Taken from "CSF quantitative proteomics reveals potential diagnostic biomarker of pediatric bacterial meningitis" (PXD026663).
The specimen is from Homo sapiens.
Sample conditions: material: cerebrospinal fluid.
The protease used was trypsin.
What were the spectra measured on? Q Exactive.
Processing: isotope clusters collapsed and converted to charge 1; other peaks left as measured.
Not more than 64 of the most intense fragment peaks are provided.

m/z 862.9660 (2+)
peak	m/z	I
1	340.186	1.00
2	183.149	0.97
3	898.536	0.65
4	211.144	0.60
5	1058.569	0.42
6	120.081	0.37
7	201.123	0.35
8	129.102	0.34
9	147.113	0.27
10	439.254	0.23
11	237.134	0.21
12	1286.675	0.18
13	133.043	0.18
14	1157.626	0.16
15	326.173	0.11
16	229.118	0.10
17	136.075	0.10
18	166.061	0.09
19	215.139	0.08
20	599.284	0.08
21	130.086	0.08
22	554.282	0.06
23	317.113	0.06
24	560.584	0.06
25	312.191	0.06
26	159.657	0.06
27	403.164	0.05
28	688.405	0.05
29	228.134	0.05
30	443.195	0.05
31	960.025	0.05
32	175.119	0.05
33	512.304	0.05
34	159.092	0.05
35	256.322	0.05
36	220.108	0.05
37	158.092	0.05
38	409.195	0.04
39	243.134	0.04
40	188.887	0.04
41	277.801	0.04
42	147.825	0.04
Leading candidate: DIPIEVC(+57.02)PISNQVLK
Reliability: 99%
Formula: C76H129N19O24S
Error: -0.2 ppm
Explained intensity: 55%
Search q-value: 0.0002
Protein: Adenosine deaminase 2 (ADA2, Q9NZK5)
Order not shown by the fragments: D1-I2, P8-I9, S10-L14
Peak identities:
| m/z | ion |
|---|---|
| 147.113 | y1+ +K |
| 688.405 | y6+ |
| 898.536 | y8+ +PI |
| 1058.569 | y9+ +C(+57.02) |
| 1157.626 | y10+ +V |
| 1286.675 | y11+ +E |
| 229.118 | b2+ +DI |
| 326.173 | b3+ +P |
| 439.254 | b4+ +I |
| 129.102 | y1-H2O+ |
| 130.086 | y1-NH3+ |
| 201.123 | a2+ |
| 340.186 | internal PIE |
| 599.284 | internal PIEVC(+57.02) |
| 133.043 | imm(C(cam)) |